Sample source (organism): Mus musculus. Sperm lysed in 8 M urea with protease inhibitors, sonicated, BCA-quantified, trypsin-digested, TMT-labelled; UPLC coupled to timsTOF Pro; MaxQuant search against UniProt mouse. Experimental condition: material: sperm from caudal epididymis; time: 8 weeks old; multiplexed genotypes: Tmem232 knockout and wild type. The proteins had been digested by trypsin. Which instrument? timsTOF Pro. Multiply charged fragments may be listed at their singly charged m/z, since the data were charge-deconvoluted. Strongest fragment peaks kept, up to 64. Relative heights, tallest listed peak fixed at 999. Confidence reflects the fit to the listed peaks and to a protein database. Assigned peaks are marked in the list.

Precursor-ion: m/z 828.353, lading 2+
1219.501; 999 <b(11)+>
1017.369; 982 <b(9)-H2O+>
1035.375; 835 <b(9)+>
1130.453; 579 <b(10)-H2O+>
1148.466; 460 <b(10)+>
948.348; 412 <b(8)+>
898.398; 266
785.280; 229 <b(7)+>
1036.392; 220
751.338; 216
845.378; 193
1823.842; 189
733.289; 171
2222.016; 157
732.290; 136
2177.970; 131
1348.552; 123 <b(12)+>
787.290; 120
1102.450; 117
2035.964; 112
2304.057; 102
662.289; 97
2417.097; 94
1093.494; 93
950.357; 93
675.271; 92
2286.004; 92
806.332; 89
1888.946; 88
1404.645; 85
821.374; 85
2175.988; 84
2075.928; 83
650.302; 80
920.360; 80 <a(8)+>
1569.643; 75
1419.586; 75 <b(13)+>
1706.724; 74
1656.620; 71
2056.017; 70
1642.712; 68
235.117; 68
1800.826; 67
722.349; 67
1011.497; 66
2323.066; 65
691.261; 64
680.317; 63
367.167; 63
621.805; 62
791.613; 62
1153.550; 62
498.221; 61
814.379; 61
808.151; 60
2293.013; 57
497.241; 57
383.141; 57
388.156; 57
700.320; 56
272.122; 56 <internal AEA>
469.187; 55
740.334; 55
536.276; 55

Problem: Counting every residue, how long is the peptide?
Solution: It has 15 residues.

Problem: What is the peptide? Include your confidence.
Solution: HMNADTDYSIAEAAF
Conf.: confident, 99%

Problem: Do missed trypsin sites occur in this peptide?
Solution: Missed cleavages: none.